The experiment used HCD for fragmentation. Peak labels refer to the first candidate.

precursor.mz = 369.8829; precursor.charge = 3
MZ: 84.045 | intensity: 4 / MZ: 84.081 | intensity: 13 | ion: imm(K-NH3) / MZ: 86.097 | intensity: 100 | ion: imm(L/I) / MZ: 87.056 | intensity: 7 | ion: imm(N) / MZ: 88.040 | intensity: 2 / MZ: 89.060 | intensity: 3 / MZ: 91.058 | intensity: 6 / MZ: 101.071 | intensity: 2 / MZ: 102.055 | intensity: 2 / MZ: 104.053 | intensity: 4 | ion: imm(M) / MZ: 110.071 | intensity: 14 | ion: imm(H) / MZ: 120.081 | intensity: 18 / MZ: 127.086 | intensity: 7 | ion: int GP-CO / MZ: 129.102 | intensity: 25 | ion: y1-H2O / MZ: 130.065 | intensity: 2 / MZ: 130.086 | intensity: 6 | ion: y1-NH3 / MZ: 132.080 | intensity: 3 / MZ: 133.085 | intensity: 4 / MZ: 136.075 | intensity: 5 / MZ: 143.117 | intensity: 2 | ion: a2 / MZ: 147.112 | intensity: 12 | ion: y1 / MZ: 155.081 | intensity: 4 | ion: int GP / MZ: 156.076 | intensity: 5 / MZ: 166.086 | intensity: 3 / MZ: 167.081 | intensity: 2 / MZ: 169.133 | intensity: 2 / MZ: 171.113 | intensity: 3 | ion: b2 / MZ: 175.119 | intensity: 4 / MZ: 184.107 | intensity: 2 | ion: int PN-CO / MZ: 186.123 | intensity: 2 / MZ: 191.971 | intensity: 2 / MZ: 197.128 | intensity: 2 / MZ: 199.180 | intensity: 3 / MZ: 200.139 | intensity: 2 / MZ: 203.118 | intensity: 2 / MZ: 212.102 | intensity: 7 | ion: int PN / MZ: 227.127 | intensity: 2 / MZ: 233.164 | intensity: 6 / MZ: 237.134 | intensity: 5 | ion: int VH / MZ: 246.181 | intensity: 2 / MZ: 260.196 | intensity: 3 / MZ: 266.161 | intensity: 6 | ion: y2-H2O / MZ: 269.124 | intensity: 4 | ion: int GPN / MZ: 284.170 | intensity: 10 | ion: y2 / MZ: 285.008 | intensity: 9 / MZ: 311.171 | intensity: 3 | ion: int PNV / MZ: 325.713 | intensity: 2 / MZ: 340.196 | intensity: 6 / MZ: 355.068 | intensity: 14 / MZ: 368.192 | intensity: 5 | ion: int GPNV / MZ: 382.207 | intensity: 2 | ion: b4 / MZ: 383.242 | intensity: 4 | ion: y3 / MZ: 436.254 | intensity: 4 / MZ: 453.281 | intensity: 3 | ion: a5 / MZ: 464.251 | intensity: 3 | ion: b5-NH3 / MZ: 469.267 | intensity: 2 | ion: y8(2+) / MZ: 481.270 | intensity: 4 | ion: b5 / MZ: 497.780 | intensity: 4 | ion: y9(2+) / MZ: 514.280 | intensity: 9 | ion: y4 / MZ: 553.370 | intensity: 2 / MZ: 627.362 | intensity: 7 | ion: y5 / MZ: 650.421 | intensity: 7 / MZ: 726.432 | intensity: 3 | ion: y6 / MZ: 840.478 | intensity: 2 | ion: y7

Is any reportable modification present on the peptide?
No, nothing to report.

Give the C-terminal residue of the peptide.
That is lysine (K).

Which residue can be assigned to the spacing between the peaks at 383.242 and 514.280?
The interval measures 131.038 and matches methionine (M), residue mass 131.040.

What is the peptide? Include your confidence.
IGPNVLMVHK
Est. probability: 0.99

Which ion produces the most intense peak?
Identity of m/z 86.097: imm(L/I) - the immonium ion of leucine or isoleucine.

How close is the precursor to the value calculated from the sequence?
A theoretical m/z of 369.8830 puts the error at -0.1 ppm.